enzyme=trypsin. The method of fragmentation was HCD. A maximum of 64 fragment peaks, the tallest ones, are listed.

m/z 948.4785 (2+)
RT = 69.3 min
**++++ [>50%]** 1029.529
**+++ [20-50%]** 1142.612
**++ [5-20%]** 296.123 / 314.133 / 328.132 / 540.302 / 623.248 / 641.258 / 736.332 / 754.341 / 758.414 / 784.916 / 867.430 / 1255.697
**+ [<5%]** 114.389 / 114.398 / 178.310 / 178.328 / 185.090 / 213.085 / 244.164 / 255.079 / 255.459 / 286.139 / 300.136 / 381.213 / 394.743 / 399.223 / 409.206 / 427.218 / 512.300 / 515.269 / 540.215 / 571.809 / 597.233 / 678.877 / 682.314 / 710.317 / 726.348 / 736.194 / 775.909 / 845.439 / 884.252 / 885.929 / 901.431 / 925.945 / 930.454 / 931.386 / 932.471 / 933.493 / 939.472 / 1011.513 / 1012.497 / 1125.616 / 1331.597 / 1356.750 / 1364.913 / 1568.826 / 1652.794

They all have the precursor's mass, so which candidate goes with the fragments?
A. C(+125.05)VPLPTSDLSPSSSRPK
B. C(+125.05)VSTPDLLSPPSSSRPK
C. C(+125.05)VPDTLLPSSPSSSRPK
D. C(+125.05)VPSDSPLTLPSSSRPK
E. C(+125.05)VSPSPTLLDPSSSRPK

The answer is C, C(+125.05)VPDTLLPSSPSSSRPK. Matched b and y ions per candidate: 7 for A, 6 for B, 19 for C, 6 for D and 6 for E.

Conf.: 99%
Fragment ions: 185.090 [int(PS)], 213.085 [int(PD)], 244.164 [y2], 296.123 [int(PDT-H2O)], 300.136 [a2], 314.133 [int(PDT)], 328.132 [b2], 427.218 [int(PDTL)], 515.269 [y10²⁺], 540.215 [b4], 540.302 [int(PDTLL)], 571.809 [y11²⁺], 623.248 [b5-H2O], 641.258 [b5], 678.877 [y13²⁺], 726.348 [a6], 736.332 [b6-H2O], 754.341 [b6], 758.414 [y7], 775.909 [y15-H2O²⁺], 784.916 [y15²⁺], 845.439 [y8], 867.430 [b7], 932.471 [y9], 939.472 [prec-H2O²⁺], 1011.513 [y10-H2O], 1012.497 [y10-NH3], 1029.529 [y10], 1142.612 [y11], 1255.697 [y12], 1356.750 [y13], 1568.826 [y15], 1652.794 [b15]